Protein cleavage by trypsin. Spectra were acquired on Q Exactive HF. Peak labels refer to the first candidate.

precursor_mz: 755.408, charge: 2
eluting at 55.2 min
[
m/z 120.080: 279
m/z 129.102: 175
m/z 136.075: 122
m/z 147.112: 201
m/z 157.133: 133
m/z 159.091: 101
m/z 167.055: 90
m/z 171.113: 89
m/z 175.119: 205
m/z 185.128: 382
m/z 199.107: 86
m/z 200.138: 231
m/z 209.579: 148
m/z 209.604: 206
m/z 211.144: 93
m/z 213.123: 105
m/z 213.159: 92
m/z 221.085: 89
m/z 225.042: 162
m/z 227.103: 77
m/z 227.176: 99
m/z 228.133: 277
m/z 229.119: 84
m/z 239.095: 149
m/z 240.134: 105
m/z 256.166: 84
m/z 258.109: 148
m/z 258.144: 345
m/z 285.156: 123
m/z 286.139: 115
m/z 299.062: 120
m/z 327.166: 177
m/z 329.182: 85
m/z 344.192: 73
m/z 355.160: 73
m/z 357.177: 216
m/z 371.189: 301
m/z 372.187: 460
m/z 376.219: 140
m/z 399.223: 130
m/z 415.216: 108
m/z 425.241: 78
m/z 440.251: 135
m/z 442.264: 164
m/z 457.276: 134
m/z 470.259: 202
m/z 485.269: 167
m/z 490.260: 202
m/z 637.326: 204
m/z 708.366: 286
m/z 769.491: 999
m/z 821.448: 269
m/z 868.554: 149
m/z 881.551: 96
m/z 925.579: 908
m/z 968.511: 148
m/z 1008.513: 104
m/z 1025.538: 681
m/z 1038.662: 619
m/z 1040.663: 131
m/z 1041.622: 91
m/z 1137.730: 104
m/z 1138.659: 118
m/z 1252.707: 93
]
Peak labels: 147.112: y(1); 376.219: y(3); 490.260: y(4); 637.326: y(5); 708.366: y(6); 821.448: y(7); 968.511: y(8); 1025.538: y(9); 258.144: b(3); 372.187: b(4); 485.269: b(5); 129.102: y(1)-H2O; 1008.513: y(9)-NH3; 240.134: b(3)-H2O; 355.160: b(4)-NH3; 344.192: a(4); 457.276: a(5); 285.156: int(GLN); 120.080: F immonium
Call: SGLNIGFLAFNTQK
Reliability: confident, 99%
Chemical formula: C69H108N18O20 | Theoretical neutral mass: 1508.7987 Da | Explained intensity: 33% | Bonds covered: 10 of 13 | Measured neutral mass: 1508.801 Da | Residues the ladder does not order: S1-L3, T12-Q13